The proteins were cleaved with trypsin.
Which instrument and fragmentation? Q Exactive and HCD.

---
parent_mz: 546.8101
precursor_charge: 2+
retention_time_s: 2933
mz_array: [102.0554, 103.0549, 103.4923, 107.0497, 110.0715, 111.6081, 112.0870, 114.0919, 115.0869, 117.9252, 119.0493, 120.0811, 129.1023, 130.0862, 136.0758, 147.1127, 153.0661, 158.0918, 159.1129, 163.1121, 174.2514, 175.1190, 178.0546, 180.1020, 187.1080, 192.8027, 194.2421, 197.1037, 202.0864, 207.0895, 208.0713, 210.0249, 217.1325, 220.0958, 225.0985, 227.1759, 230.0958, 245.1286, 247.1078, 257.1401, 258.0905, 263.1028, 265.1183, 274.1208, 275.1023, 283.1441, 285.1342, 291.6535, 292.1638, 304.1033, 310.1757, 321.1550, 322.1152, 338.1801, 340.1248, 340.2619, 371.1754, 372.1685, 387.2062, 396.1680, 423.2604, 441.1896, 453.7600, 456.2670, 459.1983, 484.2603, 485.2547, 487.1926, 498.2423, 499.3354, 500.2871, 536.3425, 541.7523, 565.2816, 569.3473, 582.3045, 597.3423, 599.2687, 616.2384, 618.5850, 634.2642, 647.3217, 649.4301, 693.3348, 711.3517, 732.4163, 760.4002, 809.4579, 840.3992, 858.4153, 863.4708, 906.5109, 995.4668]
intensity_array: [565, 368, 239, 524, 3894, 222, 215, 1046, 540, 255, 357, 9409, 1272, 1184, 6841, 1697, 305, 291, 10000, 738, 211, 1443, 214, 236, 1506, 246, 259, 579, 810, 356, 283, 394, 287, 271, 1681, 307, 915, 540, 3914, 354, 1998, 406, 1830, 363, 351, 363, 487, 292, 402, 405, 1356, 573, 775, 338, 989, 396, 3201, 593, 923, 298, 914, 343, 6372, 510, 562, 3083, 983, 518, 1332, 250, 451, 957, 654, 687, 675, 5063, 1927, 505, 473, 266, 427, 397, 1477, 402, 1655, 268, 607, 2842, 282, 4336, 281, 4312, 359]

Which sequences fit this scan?
SVPC[+57.0215]LLLYK, near certain

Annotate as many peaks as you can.
a2	159.1129
immonium Y	136.0758
y7++	453.7600
y7	906.5109
int(PC[+57.0215]L)	371.1754
int(PC[+57.0215]LL)	484.2603
y6	809.4579
int(PC[+57.0215]LLL)	597.3423
y1	147.1127
b2	187.1080
y5	649.4301
y2	310.1757
y1-H2O	129.1023
y1-NH3	130.0862
y4	536.3425
int(C[+57.0215]LL)	387.2062
y3	423.2604
int(PC[+57.0215]LLLY)	760.4002
int(C[+57.0215]LLL)	500.2871
y2-H2O	292.1638
int(LLL)	340.2619

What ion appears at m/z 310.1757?
m/z 310.1757 is labelled y2, which refers to the last 2 residues (YK), charge 1+.

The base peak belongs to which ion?
The peak at m/z 159.1129 is a2: the first 2 residues (SV), charge 1+, minus CO.